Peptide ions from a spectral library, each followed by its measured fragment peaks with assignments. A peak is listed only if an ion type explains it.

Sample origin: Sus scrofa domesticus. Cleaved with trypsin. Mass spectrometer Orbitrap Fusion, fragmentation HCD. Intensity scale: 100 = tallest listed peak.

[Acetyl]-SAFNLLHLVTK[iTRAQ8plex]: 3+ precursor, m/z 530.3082
110.072 (32) (imm(H)); 183.076 (47) (b2-H2O)
333.157 (12) (int(AFN)); 364.235 (34) (int(LLH))
375.204 (15) (int(FNL)); 451.313 (72) (y1)
462.200 (11) (b4); 552.362 (100) (y2)
575.284 (22) (b5); 651.431 (63) (y3)
764.515 (42) (y4); 825.426 (13) (b7)
901.574 (18) (y5)
How sure: 0.90

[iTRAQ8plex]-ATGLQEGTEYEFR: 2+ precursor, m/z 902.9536
136.076 (11) (imm(Y)); 158.093 (12) (y1-NH3)
175.119 (41) (y1); 293.112 (7) (int(EY))
305.162 (17) (y2-NH3); 322.188 (73) (y2)
348.250 (14) (a1); 376.245 (100) (b1)
451.232 (6) (y3); 459.283 (11) (b2-H2O)
477.293 (16) (b2); 516.304 (6) (b3-H2O)
534.315 (24) (b3); 597.265 (5) (y4-NH3)
614.294 (29) (y4); 619.405 (14) (a4)
647.399 (21) (b4); 743.337 (6) (y5)
775.457 (16) (b5); 893.950 (7) (p-H2O++)
894.448 (10) (p-NH3++); 1030.447 (16) (y8)
1141.488 (10) (y9-NH3); 1158.507 (16) (y9)
1191.615 (9) (b9); 1271.590 (8) (y10)
1328.615 (22) (y11); 1429.660 (38) (y12)
How sure: 0.99

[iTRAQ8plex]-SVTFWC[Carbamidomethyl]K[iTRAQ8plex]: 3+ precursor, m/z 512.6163
133.043 (9) (imm(C(cam))); 159.092 (100) (imm(W))
305.207 (14) (cleaved tag); 392.240 (34) (b1)
451.313 (46) (y1); 463.314 (8) (a2)
473.297 (10) (b2-H2O); 491.308 (24) (b2)
564.362 (4) (a3); 574.345 (48) (b3-H2O)
592.355 (29) (b3); 594.311 (3) (y2-NH3)
611.344 (39) (y2); 711.429 (10) (a4)
721.413 (11) (b4-H2O); 739.424 (16) (b4)
797.425 (7) (y3)
How sure: 0.99

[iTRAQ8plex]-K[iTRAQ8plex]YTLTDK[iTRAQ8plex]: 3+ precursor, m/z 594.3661
369.255 (100) (b1++); 433.307 (8) (y1-H2O)
450.789 (15) (b2++); 451.314 (52) (y1)
492.307 (12) (b3-H2O++); 501.313 (13) (b3++)
566.343 (8) (y2); 665.888 (11) (b6++)
667.388 (13) (y3); 737.507 (19) (b1)
780.469 (9) (y4); 881.523 (11) (y5)
How sure: 0.99